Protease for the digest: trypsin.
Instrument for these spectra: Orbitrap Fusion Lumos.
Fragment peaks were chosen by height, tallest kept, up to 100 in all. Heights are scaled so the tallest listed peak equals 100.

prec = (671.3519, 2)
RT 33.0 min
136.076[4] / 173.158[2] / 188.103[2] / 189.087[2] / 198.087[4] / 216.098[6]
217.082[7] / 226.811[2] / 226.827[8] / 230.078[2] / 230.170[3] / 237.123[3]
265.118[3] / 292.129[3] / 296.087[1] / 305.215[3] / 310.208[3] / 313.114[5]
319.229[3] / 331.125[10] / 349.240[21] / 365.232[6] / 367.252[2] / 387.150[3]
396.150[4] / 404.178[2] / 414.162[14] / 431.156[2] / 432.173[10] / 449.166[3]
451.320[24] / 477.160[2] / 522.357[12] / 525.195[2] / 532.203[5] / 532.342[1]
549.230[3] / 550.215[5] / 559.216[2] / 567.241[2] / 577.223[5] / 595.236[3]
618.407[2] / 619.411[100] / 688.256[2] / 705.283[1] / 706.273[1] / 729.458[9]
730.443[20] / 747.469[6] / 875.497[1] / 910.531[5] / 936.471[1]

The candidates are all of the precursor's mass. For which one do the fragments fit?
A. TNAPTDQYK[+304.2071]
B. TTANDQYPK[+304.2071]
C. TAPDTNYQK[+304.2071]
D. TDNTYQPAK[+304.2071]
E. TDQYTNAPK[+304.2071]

TDNTYQPAK[+304.2071], option D. Matches among the b and y ions: 2 for A, 1 for B, 1 for C, 9 for D and 3 for E.

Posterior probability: 99%
Fragment annotation:
- 136.076: imm. Y
- 188.103: internal-NT-28
- 189.087: a2
- 198.087: internal-NT-18
- 216.098: internal-NT
- 217.082: b2
- 230.078: internal-DN
- 237.123: internal-TY-28
- 265.118: internal-TY
- 292.129: internal-YQ
- 305.215: whole tag
- 313.114: b3-18
- 331.125: b3
- 404.178: a4
- 414.162: b4-18
- 432.173: b4
- 451.320: y1
- 522.357: y2
- 567.241: a5
- 577.223: b5-18
- 595.236: b5
- 619.411: y3
- 705.283: b6-18
- 706.273: b6-17
- 729.458: y4-18
- 730.443: y4-17
- 747.469: y4
- 910.531: y5